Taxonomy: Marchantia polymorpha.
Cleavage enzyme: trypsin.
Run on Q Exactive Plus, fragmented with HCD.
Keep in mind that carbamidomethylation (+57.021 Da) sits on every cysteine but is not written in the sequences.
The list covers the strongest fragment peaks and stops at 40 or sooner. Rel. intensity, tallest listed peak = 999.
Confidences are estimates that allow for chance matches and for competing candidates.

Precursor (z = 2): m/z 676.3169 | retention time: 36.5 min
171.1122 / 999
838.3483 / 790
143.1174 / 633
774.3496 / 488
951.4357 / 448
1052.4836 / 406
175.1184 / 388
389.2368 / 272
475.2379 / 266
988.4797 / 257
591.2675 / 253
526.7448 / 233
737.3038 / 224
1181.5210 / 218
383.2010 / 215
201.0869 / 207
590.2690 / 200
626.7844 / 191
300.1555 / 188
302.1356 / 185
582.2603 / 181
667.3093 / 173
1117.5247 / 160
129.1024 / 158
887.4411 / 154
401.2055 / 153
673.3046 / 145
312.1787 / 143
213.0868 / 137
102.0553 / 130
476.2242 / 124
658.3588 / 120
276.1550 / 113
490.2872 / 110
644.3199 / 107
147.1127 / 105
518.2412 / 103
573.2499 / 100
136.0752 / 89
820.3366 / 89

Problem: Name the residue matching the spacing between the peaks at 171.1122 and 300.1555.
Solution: The match is glutamate (E): gap 129.0433, residue mass 129.0426.

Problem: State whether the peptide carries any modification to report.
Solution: Yes, report oxidation on M7.

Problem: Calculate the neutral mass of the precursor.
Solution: 1350.619 Da [(m/z − 1.00728) × 2].

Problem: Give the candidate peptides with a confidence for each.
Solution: VAETLTM(ox)DYHR
Probability correct: 99%

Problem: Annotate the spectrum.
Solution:
ion	m/z
b2	171.1122
y6	838.3483
a2	143.1174
y6-CH4SO	774.3496
y7	951.4357
y8	1052.4836
y1	175.1184
y3	475.2379
y8-CH4SO	988.4797
y9^2	591.2675
y8^2	526.7448
y5	737.3038
y9	1181.5210
int(AE)	201.0869
y4	590.2690
y10^2	626.7844
b3	300.1555
int(AET)	302.1356
y9-H2O^2	582.2603
precursor-H2O^2	667.3093
y9-CH4SO	1117.5247
y7-CH4SO	887.4411
b4	401.2055
y5-CH4SO	673.3046
y2	312.1787
imm E	102.0553
y7^2	476.2242
precursor-CH4SO^2	644.3199
imm Y	136.0752
y6-H2O	820.3366

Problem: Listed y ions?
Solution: y1, y2, y3, y4, y5, y6, y7, y8, y9 and y10.

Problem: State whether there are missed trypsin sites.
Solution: None were missed.